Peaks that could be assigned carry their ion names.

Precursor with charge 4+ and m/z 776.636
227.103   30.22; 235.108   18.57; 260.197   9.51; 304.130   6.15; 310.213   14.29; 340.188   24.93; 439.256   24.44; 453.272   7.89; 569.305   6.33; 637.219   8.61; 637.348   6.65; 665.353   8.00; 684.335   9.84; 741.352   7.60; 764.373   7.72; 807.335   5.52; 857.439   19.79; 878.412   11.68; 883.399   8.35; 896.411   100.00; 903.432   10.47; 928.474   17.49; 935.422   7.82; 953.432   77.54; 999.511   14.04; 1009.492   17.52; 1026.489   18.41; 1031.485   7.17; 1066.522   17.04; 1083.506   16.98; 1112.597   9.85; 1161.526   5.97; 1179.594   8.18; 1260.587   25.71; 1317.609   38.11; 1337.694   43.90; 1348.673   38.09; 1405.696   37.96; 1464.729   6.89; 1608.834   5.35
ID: unidentified

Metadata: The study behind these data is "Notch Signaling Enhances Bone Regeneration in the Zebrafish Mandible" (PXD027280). The sample material stems from Danio rerio. The sample: material: regenerating mandible tissue. Digest: trypsin. Measurements were performed with Q Exactive HF as the instrument. The peak lists were processed by MaxQuant, which moves fragments of known charge to their 1+ m/z.